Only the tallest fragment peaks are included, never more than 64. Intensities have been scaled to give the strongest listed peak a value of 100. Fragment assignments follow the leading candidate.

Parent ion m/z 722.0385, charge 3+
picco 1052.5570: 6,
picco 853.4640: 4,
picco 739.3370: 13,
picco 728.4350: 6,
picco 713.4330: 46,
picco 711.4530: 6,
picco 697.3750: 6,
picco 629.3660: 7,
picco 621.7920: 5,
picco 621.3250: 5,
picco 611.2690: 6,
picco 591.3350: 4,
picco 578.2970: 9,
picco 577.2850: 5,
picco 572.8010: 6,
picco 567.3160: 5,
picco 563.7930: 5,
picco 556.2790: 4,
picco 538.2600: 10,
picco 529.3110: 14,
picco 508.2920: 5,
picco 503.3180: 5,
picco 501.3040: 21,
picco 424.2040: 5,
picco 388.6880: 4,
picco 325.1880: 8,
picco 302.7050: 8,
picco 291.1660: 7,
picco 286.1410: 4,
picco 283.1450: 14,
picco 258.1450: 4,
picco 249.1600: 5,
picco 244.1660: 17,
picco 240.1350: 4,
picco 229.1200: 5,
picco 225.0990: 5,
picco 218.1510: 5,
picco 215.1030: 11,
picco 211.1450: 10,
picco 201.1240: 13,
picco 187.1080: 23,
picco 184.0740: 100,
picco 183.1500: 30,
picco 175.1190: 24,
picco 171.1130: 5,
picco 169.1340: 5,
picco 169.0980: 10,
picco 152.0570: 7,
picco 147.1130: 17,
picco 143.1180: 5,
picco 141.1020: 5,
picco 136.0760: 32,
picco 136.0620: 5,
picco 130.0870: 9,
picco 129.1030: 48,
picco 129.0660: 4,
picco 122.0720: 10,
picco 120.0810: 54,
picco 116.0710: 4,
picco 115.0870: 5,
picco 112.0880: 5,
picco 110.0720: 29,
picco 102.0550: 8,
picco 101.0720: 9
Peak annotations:
* 147.1130 = y1 +K
* 291.1660 = y3 +SG
* 501.3040 = y5 +PL
* 739.3370 = b7
* 129.1030 = y1-H2O
* 130.0870 = y1-NH3
* 187.1080 = y2-NH3
* 240.1350 = internal LSG-H2O
* 258.1450 = internal LSG
* 325.1880 = internal PIN
* 101.0720 = imm Q
* 102.0550 = imm E
* 110.0720 = imm H
* 120.0810 = imm F
Proposed sequence: HGSSIEQPINFENPIPLSGK, probability 0.90
Modified residues: none | Elemental formula: C96H150N26O31 | Mass error: -1.1 ppm | Explained intensity: 32% | Cleavages seen: 4 of 19 | Residues whose order the peaks leave open: H1-Q7, P8-I15, P16-L17, S18-G19

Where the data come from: Organism: Neurospora crassa. Sample conditions: strain: FGSC 2489; genotype: wild type; medium: Vogel's salts, pre-grown on 2% sucrose; treatment: cellobiose; dose: 0.5%; time: 2 minute; extract: IMAC phosphopeptide enrichment. The protease here was trypsin. MS used: Q Exactive.